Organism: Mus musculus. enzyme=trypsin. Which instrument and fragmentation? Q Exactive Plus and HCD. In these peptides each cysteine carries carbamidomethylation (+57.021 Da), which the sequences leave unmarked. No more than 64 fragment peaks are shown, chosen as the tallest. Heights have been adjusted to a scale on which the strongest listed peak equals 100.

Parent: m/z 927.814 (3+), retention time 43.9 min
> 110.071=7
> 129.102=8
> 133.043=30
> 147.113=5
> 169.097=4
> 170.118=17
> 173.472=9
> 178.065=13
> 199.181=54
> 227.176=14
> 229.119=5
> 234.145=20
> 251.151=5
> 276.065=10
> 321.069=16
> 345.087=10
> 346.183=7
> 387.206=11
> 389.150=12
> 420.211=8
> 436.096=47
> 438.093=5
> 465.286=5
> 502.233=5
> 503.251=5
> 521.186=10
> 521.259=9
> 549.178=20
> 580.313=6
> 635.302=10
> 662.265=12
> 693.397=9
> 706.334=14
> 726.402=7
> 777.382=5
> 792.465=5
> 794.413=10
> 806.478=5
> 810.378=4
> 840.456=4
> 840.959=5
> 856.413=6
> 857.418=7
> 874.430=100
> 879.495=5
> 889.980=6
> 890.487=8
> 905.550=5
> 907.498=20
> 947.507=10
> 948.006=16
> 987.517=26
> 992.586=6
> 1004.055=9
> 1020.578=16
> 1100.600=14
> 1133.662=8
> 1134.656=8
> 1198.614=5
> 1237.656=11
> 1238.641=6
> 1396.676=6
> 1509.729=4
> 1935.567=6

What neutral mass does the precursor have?
2780.420 Da, obtained as 3 × (m/z − 1.00728).

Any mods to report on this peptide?
Yes, the following: hydroxyisobutyrylation on K12.

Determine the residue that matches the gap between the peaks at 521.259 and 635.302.
Observed 114.043, residue mass 114.043, matched to asparagine (N).

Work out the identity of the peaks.
110.071 Imm-H, 129.102 y1-H2O, 133.043 Imm-C(cam), 147.113 y1, 169.097 int(PA), 199.181 a2, 227.176 b2, 229.119 int(DI), 234.145 y2, 251.151 int(HL), 276.065 int(CD), 321.069 int(CC), 387.206 b3, 389.150 int(CDI), 420.211 y4, 436.096 int(CCD), 465.286 int(K[+86.0368]HL), 502.233 int(CDIL), 503.251 y5-H2O, 521.259 y5, 549.178 int(ICCD), 580.313 int(LDK[+86.0368]H), 635.302 y6, 662.265 b5, 706.334 y7, 726.402 y13²⁺, 777.382 y8, 840.456 y15²⁺, 840.959 y15²⁺ M+1, 856.413 y9-H2O, 874.430 y9, 889.980 y16²⁺, 890.487 y16²⁺ M+1, 947.507 y17²⁺, 948.006 y17²⁺ M+1, 987.517 y10, 1004.055 y18²⁺, 1100.600 y11, 1237.656 y12

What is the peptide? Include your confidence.
LICCDILDVLDK[+86.0368]HLIPAANTGESK
Probability: 90%

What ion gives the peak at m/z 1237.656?
The peak at m/z 1237.656 comes from y12, that is, the last 12 residues (HLIPAANTGESK), charge 1+.